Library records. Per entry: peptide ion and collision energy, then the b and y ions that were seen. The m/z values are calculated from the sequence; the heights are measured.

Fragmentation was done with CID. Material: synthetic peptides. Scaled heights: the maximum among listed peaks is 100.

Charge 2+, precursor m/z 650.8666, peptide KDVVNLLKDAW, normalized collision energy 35
205.0972 58 y1
244.1292 25 b2
276.1343 17 y2
343.1976 25 b3
442.2660 33 b4
513.3031 50 b9^2
519.2562 75 y4
548.8217 100 b10^2
556.3090 8 b5
632.3402 67 y5
669.3930 33 b6
745.4243 33 y6
782.4771 100 b7
859.4672 67 y7
910.5720 50 b8
958.5356 33 y8
1025.5990 42 b9
1057.6040 33 y9
1096.6361 50 b10
1172.6310 50 y10

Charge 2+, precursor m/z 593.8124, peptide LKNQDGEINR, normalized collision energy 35
175.1190 5 y1
242.1863 15 b2
289.1619 6 y2
352.1721 3 y6^2
356.2292 8 b3
402.2459 16 y3
416.2014 2 y7^2
449.7351 4 b8^2
473.2229 4 y8^2
484.2878 3 b4
531.2885 6 y4
537.2703 41 y9^2
588.3100 44 y5
599.3148 4 b5
703.3369 21 y6
785.3788 6 b7
831.3955 19 y7
898.4629 4 b8
945.4385 100 y8

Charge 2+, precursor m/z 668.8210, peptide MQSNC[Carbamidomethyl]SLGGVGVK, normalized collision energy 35
260.1064 20 b2
303.2027 14 y3
347.1384 5 b3
402.2711 3 y4
459.2926 8 y5
461.1813 3 b4
516.3140 29 y6
539.2715 3 y11^2
603.3008 8 y12^2
621.2119 6 b5
629.3981 9 y7
708.2440 2 b6
716.4301 20 y8
821.3281 4 b7
876.4608 15 y9
878.3495 3 b8
990.5037 21 y10
1034.4393 8 b10
1077.5358 100 y11
1190.5293 7 b12
1205.5942 2 y12

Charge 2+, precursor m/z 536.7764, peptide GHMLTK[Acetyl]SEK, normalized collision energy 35
195.0876 44 b2
276.1554 8 y2
317.6740 3 y5^2
326.1281 36 b3
355.6863 1 b6^2
363.1874 7 y3
399.2024 3 b7^2
439.2122 14 b4
439.7362 2 y7^2
463.7237 1 b8^2
508.2657 8 y8^2
634.3406 30 y5
710.3654 6 b6
747.4247 57 y6
797.3975 13 b7
878.4652 100 y7
926.4400 11 b8

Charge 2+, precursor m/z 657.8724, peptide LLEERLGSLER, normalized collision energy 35
227.1754 4 b2
304.1616 3 y2
337.6952 1 y6^2
356.2180 2 b3
415.7458 47 y7^2
417.2456 6 y3
449.7533 4 b8^2
480.2671 100 y8^2
485.2606 1 b4
504.2776 6 y4
506.2953 2 b9^2
544.7884 8 y9^2
561.2991 23 y5
601.3304 7 y10^2
641.3617 15 b5
674.3832 26 y6
754.4457 5 b6
811.4672 4 b7
830.4843 2 y7
898.4993 7 b8
1011.5833 10 b9
1088.5695 1 y9
1140.6259 54 b10

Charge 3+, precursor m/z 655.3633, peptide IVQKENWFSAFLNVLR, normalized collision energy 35
213.1598 8 b2
288.2030 13 y2
341.2183 10 b3
356.7030 1 b6^2
381.2371 9 y6^2
387.2714 9 y3
416.7556 4 y7^2
449.7427 4 b7^2
460.2716 8 y8^2
469.3133 2 b4
501.3144 65 y4
523.2769 17 b8^2
533.8058 13 y9^2
566.7929 11 b9^2
598.3559 6 b5
602.3115 34 b10^2
614.3984 58 y5
626.8455 28 y10^2
675.8457 22 b11^2
683.8669 3 y11^2
712.3988 10 b6
732.3877 24 b12^2
748.3882 2 y12^2
761.4669 57 y6
789.4092 7 b13^2
812.4357 16 y13^2
832.5040 21 y7
838.9434 21 b14^2
876.4650 100 y14^2
895.4854 19 b15^2
898.4781 11 b7
919.5359 25 y8
925.9992 4 y15^2
1045.5465 7 b8
1066.6044 4 y9
1132.5786 2 b9
1203.6157 4 b10
1350.6841 1 b11

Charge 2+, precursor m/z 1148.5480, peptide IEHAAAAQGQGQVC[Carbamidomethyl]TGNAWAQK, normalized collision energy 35
346.2085 8 y3
380.1928 7 b3
451.2299 8 b4
522.2671 18 b5
532.2878 21 y4
593.3042 33 b6
603.3250 13 y5
664.3413 43 b7
717.3679 8 y6
752.8517 2 y14^2
761.8570 3 b15^2
774.3893 28 y7
790.3677 1 b16^2
792.3999 47 b8
816.8810 3 y15^2
847.3892 1 b17^2
849.4213 19 b9
875.4370 35 y8
882.9077 8 b18^2
923.4366 4 y18^2
958.9552 7 y19^2
975.9474 4 b19^2
977.4799 45 b10
1011.4659 7 b20^2
1027.4846 100 y20^2
1034.5013 14 b11
1035.4677 88 y9
1075.4952 21 b21^2
1092.0060 4 y21^2
1134.5360 30 y10
1162.5599 24 b12
1261.6284 63 b13
1262.5946 51 y11
1319.6161 56 y12
1421.6591 17 b14
1447.6747 11 y13
1504.6962 79 y14
1522.7067 12 b15
1579.7281 3 b16
1632.7548 19 y15
1693.7711 10 b17
1703.7919 35 y16
1764.8082 18 b18
1774.8290 22 y17
1845.8661 16 y18
1916.9032 8 y19
1950.8876 13 b19